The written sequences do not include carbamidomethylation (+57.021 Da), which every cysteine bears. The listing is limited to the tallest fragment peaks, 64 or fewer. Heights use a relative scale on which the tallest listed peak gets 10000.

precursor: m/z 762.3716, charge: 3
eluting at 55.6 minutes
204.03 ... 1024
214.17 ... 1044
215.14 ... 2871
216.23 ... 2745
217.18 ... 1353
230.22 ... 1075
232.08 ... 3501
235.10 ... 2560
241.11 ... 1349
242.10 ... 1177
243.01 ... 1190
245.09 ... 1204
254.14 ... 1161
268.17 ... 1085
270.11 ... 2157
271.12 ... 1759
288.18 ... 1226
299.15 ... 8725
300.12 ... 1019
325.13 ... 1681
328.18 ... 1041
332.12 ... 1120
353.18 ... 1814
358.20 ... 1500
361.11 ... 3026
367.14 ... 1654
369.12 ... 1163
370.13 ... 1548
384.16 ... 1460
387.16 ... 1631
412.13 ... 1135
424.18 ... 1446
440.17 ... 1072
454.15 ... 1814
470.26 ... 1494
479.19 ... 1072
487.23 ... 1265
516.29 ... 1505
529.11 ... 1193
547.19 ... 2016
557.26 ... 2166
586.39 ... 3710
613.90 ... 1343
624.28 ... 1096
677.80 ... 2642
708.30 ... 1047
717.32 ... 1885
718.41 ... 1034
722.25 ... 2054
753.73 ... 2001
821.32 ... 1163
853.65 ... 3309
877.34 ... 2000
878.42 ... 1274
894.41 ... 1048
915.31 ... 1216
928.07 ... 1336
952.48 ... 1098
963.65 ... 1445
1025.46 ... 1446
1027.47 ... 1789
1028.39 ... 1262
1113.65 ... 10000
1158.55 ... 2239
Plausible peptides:
* ACEASLSKPFLEVMNEFNAK | 0.90
Chemical formula: C100H157N25O32S2; Theoretical neutral mass: 2284.0868 Da; Error: +2.7 ppm; Matched intensity: 16%; Bond coverage: 8 of 19; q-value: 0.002; Protein: Peptidyl-tRNA hydrolase (pth, P37470); Location: 168-187; Neutral mass: 2284.093 Da; Residues the ladder does not order: A1-C2, A4-K8, P9-E12, N15-E16, N18-K20
Peak identities: b2 = 232.08, y7 = 853.65, b3 = 361.11, y6 = 722.25, y18++ = 1027.47, b8++ = 424.18, y3 = 332.12, y8 = 952.48, y4 = 479.19, a2 = 204.03

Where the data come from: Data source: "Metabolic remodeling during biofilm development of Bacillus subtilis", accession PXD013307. The sample was prepared from Bacillus subtilis subsp. subtilis NCIB 3610 = ATCC 6051 = DSM 10. The sample: strain: NCIB 3610; material: pellicle biofilm cells; time: 32 h. Digestion was done with trypsin. Frag. method: HCD. Fragment masses are of low resolution, good to about 0.5 m/z.